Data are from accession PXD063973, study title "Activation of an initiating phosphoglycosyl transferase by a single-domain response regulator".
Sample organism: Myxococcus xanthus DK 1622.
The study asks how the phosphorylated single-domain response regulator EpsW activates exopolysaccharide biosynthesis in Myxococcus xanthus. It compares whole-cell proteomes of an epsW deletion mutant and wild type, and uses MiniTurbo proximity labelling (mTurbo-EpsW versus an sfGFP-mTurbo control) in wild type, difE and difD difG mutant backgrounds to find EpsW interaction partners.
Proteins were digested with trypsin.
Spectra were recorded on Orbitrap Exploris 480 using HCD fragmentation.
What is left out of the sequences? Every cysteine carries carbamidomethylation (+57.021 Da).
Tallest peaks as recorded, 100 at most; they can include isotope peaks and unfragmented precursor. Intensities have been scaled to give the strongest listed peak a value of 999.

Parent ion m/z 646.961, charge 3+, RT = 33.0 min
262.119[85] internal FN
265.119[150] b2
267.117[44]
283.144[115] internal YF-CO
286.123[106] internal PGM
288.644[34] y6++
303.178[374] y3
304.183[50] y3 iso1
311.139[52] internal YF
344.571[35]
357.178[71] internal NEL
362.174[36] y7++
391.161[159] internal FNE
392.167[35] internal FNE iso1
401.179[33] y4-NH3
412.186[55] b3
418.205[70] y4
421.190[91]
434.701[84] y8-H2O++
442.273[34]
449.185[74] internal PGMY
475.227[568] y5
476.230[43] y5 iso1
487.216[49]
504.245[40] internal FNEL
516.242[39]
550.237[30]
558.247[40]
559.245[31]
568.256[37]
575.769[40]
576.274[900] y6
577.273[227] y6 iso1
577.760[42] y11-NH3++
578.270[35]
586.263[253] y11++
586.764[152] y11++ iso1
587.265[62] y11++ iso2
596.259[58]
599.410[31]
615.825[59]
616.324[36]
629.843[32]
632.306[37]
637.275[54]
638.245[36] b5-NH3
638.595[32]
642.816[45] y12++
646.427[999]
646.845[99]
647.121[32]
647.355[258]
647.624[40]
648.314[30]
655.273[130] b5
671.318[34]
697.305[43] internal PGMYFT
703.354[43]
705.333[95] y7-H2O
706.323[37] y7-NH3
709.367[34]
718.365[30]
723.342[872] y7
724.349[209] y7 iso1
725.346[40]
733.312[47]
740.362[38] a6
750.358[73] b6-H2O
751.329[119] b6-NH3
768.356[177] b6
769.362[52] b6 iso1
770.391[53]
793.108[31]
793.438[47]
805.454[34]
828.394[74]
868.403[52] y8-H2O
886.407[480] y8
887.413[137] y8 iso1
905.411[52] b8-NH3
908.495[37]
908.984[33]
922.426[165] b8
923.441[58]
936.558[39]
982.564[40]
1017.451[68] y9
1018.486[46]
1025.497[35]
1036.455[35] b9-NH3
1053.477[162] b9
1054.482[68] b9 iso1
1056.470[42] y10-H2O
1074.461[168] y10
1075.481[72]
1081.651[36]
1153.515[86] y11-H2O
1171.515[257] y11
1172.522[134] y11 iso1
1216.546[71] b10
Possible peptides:
1. TYFNELPGMYFTGDGAR - confident
Molecular formula: C88H123N21O27S
Calculated mass: 1937.8618 Da
Bonds covered: 12 of 16
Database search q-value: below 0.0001
Source protein: Acetyl-coenzyme A synthetase (acsA, Q1D984)
Taxon: Myxococcus xanthus
Measured neutral mass: 1937.861 Da